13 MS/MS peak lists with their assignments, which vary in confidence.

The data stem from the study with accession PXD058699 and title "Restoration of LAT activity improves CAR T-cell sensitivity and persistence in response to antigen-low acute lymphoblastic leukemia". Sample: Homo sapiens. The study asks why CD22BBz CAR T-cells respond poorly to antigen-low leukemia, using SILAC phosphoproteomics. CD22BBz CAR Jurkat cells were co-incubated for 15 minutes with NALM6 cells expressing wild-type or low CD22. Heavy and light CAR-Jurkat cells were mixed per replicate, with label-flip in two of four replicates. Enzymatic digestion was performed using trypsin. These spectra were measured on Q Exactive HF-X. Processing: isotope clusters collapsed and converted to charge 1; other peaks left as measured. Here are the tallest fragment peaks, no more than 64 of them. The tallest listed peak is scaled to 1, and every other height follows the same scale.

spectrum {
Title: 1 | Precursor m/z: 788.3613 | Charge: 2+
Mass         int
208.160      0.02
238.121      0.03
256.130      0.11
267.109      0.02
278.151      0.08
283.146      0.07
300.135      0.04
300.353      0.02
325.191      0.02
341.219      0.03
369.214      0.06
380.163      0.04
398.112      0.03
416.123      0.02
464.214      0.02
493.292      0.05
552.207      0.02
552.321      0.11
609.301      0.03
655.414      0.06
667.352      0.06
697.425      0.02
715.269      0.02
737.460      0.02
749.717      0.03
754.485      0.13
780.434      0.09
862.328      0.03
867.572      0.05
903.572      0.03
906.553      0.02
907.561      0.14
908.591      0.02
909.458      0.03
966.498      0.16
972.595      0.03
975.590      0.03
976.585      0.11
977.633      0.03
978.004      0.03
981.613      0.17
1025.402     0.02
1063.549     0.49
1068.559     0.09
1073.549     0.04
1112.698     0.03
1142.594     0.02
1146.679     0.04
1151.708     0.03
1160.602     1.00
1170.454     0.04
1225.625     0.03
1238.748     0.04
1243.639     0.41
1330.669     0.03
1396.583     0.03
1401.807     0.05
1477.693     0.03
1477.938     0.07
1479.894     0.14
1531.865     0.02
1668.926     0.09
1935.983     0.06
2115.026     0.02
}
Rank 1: FST[Phospho]PPGELDGGISGR[Label:13C(6)]
Match confidence: 75%
Could also be: FS[Phospho]TPPGELDGGISGR[Label:13C(6)] (confidence 20%)
These differ only in where the modification sits.
Annotated peaks, assuming the first: 325.191 y3+; 398.112 b3-H2O+; 416.123 b3+; 552.321 y6+; 667.352 y7+; 780.434 y8+; 966.498 y10+; 1063.549 y11+; 1142.594 y12-H2O+; 1160.602 y12+; 1243.639 y13-H3PO4+; 1330.669 y14-H3PO4+

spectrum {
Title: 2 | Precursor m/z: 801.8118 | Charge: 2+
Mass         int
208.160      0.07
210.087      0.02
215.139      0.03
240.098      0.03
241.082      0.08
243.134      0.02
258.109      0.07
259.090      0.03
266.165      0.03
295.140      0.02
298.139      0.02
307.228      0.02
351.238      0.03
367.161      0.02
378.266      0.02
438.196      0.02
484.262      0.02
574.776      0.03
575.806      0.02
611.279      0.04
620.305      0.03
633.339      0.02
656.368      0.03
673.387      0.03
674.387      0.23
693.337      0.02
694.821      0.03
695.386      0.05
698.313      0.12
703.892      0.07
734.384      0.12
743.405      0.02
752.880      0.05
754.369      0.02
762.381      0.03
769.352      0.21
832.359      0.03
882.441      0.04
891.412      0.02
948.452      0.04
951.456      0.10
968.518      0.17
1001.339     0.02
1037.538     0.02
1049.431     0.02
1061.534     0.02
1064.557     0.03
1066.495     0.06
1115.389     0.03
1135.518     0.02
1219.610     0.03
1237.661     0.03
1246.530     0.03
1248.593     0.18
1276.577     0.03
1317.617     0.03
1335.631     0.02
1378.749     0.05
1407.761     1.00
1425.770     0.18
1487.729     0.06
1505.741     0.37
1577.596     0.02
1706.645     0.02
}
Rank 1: ASS[Phospho]DLS[Phospho]IASSEEDK[Label:2H(4)]
Match confidence: 50%
Could also be: AS[Phospho]SDLS[Phospho]IASSEEDK[Label:2H(4)] (confidence 40%)
These differ only in where the modification sits.
Annotated peaks, assuming the first: 266.165 y2+; 611.279 y5+; 698.313 y6+; 769.352 y7+; 882.441 y8+; 951.456 y9-H3PO4+; 1049.431 y9+

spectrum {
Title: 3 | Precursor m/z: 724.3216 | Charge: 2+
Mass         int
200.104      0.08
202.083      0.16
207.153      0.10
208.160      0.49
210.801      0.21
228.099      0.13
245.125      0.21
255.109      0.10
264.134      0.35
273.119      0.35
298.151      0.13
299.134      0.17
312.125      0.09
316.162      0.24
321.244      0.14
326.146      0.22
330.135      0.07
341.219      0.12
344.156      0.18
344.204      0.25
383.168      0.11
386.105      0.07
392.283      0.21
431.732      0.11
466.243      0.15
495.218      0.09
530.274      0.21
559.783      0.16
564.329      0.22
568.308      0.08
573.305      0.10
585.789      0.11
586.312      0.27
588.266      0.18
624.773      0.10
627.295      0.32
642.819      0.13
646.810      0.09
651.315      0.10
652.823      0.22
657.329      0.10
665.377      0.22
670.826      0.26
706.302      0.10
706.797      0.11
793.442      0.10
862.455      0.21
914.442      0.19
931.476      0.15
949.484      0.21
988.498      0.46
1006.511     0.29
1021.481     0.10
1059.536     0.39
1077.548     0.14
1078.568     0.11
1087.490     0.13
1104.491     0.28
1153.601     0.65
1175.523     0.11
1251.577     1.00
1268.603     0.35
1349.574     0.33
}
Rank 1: GSGAAGSS[Phospho]QTGDALGK[Label:2H(4)]
Match confidence: 95%
Could also be: none
Molecular formula: C53H87[2H]4N18O27P
Annotated peaks: 200.104 internal GAA; 202.083 b3+; 208.160 y2+; 245.125 a4+; 255.109 b4-H2O+; 273.119 b4+; 316.162 a5+; 321.244 y3+; 326.146 b5-H2O+; 344.156 b5+; 383.168 b6-H2O+; 392.283 y4+; 431.732 y9-H3PO4++; 564.329 y6+; 588.266 y12++; 665.377 y7+; 793.442 y8+; 862.455 y9-H3PO4+; 949.484 y10-H3PO4+; 1006.511 y11-H3PO4+; 1077.548 y12-H3PO4+; 1104.491 y11+; 1175.523 y12+

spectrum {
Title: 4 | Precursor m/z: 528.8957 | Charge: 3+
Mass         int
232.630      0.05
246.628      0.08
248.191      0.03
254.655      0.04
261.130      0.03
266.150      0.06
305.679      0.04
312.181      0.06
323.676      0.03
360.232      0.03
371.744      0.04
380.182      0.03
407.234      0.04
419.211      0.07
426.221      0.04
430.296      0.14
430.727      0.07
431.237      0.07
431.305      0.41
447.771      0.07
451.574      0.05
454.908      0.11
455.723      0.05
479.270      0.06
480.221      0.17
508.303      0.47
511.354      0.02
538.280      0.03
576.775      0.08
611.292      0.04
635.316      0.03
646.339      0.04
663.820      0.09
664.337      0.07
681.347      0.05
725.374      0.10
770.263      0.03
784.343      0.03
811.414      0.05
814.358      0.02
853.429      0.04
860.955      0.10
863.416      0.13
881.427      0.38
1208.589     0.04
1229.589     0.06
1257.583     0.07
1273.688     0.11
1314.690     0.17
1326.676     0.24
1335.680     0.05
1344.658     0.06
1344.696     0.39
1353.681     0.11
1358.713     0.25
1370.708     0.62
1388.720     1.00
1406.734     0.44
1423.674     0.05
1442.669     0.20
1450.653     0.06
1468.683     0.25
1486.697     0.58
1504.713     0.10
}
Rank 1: unidentified

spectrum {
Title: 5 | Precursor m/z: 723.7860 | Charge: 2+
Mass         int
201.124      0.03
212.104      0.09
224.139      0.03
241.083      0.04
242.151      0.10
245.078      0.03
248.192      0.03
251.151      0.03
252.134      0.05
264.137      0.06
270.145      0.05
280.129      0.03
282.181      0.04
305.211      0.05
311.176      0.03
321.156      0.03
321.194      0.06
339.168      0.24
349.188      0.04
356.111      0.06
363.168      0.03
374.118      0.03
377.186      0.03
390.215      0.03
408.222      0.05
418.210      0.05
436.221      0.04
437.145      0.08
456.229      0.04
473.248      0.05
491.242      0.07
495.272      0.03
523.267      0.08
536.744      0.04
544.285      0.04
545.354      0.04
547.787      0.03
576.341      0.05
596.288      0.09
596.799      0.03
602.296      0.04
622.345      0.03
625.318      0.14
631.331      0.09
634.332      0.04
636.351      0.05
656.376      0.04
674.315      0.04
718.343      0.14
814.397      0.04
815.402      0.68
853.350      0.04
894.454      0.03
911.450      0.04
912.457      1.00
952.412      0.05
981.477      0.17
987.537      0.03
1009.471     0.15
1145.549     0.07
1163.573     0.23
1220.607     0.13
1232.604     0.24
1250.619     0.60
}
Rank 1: SS[Phospho]LS[Phospho]PPSSAYER[Label:13C(6)]
Match confidence: 55%
Could also be: S[Phospho]SLS[Phospho]PPSSAYER[Label:13C(6)] (confidence 30%)
These differ only in where the modification sits.
Annotated peaks, assuming the first: 270.145 b3-H3PO4+; 437.145 b4-H3PO4+; 473.248 y3+; 491.242 y9-H3PO4++; 544.285 y4+; 547.787 y10-H3PO4++; 718.343 y6+; 815.402 y7+; 894.454 y8-H2O+; 912.457 y8+; 981.477 y9-H3PO4+

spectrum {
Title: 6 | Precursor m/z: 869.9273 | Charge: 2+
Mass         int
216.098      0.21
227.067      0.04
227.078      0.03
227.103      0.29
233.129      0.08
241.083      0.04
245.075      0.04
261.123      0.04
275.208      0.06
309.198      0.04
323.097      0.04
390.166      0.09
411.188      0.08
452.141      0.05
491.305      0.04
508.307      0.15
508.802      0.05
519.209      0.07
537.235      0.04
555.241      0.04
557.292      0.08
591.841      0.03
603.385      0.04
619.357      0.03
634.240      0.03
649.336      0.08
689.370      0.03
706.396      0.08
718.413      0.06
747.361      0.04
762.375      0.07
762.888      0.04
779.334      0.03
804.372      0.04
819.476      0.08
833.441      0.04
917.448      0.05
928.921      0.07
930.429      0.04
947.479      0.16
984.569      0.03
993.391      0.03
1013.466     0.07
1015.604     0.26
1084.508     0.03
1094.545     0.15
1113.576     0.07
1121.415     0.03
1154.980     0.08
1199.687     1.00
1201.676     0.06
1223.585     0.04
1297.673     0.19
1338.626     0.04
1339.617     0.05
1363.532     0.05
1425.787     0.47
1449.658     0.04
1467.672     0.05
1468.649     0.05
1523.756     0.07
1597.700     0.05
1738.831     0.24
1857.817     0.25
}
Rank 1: SQPEPSPVLSQLS[Phospho]QR[Label:13C(6)]
Match confidence: 85%
Could also be: none
Molecular formula: C64[13C]6H118N21O28P
Annotated peaks: 216.098 b2+; 227.103 internal PE; 309.198 y2+; 411.188 internal PEPS; 491.305 y4-H3PO4+; 508.307 y9-H3PO4++; 557.292 y9++; 619.357 y5-H3PO4+; 649.336 y11++; 706.396 y6-H3PO4+; 762.375 y13++; 804.372 y6+; 819.476 y7-H3PO4+; 917.448 y7+; 1015.604 y9-H3PO4+; 1113.576 y9+; 1199.687 y11-H3PO4+; 1297.673 y11+; 1425.787 y13-H3PO4+; 1523.756 y13+

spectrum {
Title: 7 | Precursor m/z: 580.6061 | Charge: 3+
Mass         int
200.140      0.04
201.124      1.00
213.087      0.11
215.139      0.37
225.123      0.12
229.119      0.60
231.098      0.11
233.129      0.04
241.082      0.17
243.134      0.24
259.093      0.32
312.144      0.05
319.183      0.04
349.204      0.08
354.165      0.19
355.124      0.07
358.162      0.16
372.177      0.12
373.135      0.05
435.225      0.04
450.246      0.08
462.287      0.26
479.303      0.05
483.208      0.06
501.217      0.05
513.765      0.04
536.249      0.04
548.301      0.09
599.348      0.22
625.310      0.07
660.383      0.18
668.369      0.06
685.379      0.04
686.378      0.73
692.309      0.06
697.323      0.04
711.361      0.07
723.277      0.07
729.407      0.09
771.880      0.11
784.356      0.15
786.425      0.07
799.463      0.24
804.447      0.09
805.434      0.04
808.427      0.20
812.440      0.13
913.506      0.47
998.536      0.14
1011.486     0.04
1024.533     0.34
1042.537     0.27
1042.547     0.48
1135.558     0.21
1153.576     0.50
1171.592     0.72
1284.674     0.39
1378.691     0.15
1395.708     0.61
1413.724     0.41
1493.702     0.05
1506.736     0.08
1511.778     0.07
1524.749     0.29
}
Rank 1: VEELEENISHLS[Phospho]EK[Label:2H(4)]
Match confidence: 99%
Could also be: none
Molecular formula: C70H111[2H]4N18O31P
Annotated peaks: 201.124 a2+; 215.139 internal EL-CO; 225.123 internal EL-H2O; 229.119 b2+; 231.098 internal EE-CO; 241.082 internal EE-H2O; 243.134 internal EL; 259.093 internal EE; 349.204 y3-H3PO4+; 354.165 internal EEL-H2O; 355.124 internal EEN-H2O; 358.162 b3+; 372.177 internal EEL; 373.135 internal EEN; 462.287 y4-H3PO4+; 501.217 internal EELE; 599.348 y5-H3PO4+; 686.378 y6-H3PO4+; 697.323 y5+; 771.880 y13-H3PO4++; 784.356 y6+; 799.463 y7-H3PO4+; 913.506 y8-H3PO4+; 1011.486 y8+; 1042.547 y9-H3PO4+; 1171.592 y10-H3PO4+; 1284.674 y11-H3PO4+; 1413.724 y12-H3PO4+

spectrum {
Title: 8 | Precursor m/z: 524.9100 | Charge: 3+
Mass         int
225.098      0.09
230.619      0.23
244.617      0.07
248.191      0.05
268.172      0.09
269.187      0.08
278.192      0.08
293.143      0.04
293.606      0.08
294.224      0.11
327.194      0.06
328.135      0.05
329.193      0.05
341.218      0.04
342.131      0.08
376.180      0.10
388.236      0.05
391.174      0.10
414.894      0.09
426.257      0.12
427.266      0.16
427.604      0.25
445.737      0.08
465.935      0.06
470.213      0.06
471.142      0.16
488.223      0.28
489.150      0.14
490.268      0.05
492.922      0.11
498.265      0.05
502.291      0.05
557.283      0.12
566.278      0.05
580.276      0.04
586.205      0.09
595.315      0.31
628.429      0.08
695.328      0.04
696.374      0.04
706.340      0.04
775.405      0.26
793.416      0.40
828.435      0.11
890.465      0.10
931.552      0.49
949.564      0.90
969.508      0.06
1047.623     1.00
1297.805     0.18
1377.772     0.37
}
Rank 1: HSPS[Phospho]PPPPTPTESR[Label:13C(6)]
Match confidence: 55%
Could also be: HS[Phospho]PSPPPPTPTESR[Label:13C(6)] (confidence 45%)
These differ only in where the modification sits.
Annotated peaks, assuming the first: 225.098 b2+; 244.617 b5-H3PO4++; 268.172 y2+; 293.143 b6-H3PO4++; 293.606 b5++; 342.131 b6++; 391.174 b4-H3PO4+; 445.737 y8++; 471.142 b4-H2O+; 488.223 b5-H3PO4+; 489.150 b4+; 490.268 internal PPPPT; 498.265 y4+; 586.205 b5+; 595.315 y5+; 775.405 y7-H2O+; 793.416 y7+; 890.465 y8+; 969.508 y9-H2O+

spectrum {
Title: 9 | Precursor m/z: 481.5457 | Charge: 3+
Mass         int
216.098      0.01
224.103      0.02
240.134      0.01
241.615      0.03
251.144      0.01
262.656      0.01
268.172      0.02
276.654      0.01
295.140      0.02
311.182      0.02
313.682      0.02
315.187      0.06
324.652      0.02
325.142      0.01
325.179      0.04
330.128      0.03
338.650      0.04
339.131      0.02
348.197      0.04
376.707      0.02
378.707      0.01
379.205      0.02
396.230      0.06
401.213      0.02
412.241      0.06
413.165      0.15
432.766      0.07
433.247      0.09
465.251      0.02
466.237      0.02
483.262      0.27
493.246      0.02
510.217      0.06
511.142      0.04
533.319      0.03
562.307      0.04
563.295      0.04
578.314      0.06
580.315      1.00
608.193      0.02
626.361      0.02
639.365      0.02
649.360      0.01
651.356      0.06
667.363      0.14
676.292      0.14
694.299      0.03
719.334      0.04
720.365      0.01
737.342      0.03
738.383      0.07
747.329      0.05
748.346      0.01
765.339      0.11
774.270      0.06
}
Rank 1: S[Phospho]R[Label:13C(6)]T[Phospho]PPSAPSQSR[Label:13C(6)]
Match confidence: 99%
Could also be: none
Molecular formula: C39[13C]12H89N19O25P2
Annotated peaks: 216.098 internal SQ; 251.144 y2-NH3+; 268.172 y2+; 330.128 b2+; 379.205 y3-NH3+; 396.230 y3+; 413.165 b3-H3PO4+; 465.251 y4-H2O+; 466.237 y4-NH3+; 483.262 y4+; 510.217 b4-H3PO4+; 511.142 b3+; 562.307 y5-H2O+; 563.295 y5-NH3+; 580.315 y5+; 608.193 b4+; 651.356 y6+; 694.299 b6-H3PO4+; 720.365 y7-H2O+; 738.383 y7+; 765.339 b7-H3PO4+; 774.270 b6-H2O+

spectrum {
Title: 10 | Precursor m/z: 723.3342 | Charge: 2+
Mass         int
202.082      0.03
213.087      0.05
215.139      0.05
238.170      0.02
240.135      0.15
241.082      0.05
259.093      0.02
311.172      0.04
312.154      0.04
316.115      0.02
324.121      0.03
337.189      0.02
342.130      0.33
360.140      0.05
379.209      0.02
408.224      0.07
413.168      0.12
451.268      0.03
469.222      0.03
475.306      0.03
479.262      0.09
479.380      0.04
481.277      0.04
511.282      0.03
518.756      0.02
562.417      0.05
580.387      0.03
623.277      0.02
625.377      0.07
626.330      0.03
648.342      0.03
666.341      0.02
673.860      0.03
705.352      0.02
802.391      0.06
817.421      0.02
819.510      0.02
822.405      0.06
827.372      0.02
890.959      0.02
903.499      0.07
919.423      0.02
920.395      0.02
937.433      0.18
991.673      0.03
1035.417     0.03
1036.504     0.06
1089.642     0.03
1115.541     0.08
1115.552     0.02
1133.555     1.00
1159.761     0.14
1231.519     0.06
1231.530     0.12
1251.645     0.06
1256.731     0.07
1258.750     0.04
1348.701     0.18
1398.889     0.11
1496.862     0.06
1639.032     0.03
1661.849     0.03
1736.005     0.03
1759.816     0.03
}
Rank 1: TLPVDSSHGFS[Phospho]SK[Label:2H(4)]
Match confidence: 35%
Could also be: TLPVDS[Phospho]SHGFSSK[Label:2H(4)] (confidence 35%); TLPVDSS[Phospho]HGFSSK[Label:2H(4)] (confidence 25%)
These differ only in where the modification sits.
Annotated peaks, assuming the first: 215.139 b2+; 238.170 y2+; 312.154 internal PVD; 469.222 y9-H3PO4++; 511.282 y5-H3PO4+; 518.756 y10-H3PO4++; 623.277 internal PVDSSH; 648.342 y6-H3PO4+; 822.405 y8-H3PO4+; 937.433 y9-H3PO4+; 1035.417 y9+; 1036.504 y10-H3PO4+; 1133.555 y11-H3PO4+; 1231.530 y11+

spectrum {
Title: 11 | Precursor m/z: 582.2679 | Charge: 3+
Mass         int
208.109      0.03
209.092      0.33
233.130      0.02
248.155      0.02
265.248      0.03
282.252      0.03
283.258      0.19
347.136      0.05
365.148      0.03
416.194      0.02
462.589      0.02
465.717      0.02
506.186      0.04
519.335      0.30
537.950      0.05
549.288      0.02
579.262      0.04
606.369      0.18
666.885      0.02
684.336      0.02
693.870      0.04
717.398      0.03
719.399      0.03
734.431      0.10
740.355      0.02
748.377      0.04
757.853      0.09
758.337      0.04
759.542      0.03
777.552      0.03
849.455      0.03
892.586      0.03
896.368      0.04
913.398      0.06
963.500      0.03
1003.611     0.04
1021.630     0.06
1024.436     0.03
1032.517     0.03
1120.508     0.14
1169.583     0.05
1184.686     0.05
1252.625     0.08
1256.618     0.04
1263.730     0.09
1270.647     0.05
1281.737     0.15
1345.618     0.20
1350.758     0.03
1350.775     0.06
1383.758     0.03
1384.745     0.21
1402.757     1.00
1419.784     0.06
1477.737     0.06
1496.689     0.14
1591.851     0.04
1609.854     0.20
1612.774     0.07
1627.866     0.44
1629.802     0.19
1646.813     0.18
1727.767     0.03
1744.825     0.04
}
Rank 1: K[Label:2H(4)]EESHS[Phospho]NDQSPQIR[Label:13C(6)]
Match confidence: 80%
Could also be: K[Label:2H(4)]EES[Phospho]HSNDQSPQIR[Label:13C(6)] (confidence 20%)
These differ only in where the modification sits.
Annotated peaks, assuming the first: 506.186 b8++; 519.335 y4+; 606.369 y5+; 684.336 b6-H3PO4+; 717.398 y6-NH3+; 734.431 y6+; 757.853 y13-H3PO4++; 849.455 y7+; 913.398 b8-H3PO4+; 963.500 y8+; 1032.517 y9-H3PO4+; 1169.583 y10-H3PO4+; 1256.618 y11-H3PO4+

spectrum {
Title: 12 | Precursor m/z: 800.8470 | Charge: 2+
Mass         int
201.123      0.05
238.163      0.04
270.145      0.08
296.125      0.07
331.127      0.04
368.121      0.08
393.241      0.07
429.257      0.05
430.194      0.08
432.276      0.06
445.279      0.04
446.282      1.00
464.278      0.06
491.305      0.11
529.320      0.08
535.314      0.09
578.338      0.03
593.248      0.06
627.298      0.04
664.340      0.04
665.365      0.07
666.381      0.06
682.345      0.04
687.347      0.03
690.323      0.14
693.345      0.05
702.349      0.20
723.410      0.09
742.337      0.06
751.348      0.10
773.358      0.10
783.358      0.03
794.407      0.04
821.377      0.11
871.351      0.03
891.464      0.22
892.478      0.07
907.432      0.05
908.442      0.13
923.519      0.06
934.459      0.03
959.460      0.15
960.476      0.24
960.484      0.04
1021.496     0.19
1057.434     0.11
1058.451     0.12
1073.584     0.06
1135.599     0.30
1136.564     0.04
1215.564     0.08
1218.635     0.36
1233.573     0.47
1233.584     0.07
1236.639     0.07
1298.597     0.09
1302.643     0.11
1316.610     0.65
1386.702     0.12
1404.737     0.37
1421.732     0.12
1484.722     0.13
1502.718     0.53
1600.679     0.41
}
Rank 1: S[Phospho]VTPDSLGHT[Phospho]PPAR[Label:13C(6)]
Match confidence: 90%
Could also be: SVT[Phospho]PDSLGHT[Phospho]PPAR[Label:13C(6)] (confidence 5%)
These differ only in where the modification sits.
Molecular formula: C55[13C]6H101N19O27P2
Annotated peaks, assuming the first: 201.123 internal VT; 270.145 b3-H3PO4+; 368.121 b3+; 429.257 y4-NH3+; 446.282 y4+; 529.320 y5-H3PO4+; 627.298 y5+; 666.381 y6-H3PO4+; 682.345 b7-H3PO4+; 723.410 y7-H3PO4+; 821.377 y7+; 923.519 y9-H3PO4+; 934.459 y8+; 1021.496 y9+; 1057.434 b10-H3PO4+; 1135.599 y11-H3PO4+; 1215.564 y11-H2O+; 1233.573 y11+; 1236.639 y12-H3PO4+; 1316.610 y12-H2O+; 1600.679 precursor+

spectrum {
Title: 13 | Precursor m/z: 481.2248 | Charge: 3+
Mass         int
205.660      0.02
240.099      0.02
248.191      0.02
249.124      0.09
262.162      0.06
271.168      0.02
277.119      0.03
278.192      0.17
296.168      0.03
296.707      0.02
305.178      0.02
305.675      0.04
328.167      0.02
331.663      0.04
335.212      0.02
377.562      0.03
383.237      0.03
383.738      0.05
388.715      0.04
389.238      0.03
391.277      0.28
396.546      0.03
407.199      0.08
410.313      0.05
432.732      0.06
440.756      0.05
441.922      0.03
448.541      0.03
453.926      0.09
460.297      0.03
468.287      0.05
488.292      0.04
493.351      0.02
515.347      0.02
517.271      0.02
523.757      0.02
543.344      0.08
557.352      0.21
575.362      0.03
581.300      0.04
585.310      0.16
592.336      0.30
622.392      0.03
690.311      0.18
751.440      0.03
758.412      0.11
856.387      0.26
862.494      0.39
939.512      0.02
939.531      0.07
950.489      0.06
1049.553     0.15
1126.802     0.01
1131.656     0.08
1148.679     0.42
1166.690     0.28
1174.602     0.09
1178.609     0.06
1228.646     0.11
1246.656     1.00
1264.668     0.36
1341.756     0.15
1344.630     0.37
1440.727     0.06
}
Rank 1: FEQSTEET[Phospho]PR[Label:13C(6)]K[Label:2H(4)]
Match confidence: 80%
Could also be: none
Annotated peaks: 205.660 y3++; 249.124 a2+; 277.119 b2+; 296.168 y4++; 410.313 y3+; 493.351 y4-H3PO4+; 622.392 y5-H3PO4+; 751.440 y6-H3PO4+; 939.512 y8-H3PO4+